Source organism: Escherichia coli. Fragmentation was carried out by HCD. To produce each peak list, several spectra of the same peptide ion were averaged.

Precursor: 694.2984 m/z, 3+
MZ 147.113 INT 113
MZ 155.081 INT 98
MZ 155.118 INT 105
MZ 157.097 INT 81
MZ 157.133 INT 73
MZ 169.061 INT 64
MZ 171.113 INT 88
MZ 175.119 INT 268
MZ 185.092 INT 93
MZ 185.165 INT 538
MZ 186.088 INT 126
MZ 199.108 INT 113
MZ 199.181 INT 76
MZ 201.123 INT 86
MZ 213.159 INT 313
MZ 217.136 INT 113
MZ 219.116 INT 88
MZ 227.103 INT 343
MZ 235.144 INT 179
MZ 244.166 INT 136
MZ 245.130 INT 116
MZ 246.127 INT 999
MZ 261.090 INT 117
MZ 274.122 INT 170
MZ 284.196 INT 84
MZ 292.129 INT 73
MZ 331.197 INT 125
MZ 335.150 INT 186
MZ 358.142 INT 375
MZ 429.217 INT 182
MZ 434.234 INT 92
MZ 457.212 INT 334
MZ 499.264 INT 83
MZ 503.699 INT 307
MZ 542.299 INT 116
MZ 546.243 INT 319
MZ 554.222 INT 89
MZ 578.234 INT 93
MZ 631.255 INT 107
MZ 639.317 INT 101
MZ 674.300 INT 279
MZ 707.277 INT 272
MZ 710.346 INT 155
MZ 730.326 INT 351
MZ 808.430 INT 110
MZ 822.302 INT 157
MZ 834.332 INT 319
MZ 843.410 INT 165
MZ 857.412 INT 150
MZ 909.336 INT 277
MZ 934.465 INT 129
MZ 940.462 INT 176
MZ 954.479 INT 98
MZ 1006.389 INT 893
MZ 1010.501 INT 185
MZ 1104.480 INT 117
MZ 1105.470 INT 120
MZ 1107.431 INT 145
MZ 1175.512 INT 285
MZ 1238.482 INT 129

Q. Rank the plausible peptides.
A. C[Carbamidomethyl]IPEMVIMTPSDENEC[Carbamidomethyl]R - 99%

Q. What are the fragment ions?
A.
mz,ion
175.12,y1
246.13,a2
274.12,b2
335.15,y2
358.14,int PEM
457.21,int PEMV
503.70,y8^2
554.22,y9^2
578.23,y4
631.26,b5
707.28,y5
730.33,b6
822.30,y6
843.41,b7
909.34,y7
1006.39,y8
1107.43,y9
1238.48,y10

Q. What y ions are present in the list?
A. y1, y2, y4, y5, y6, y7, y8, y9 and y10.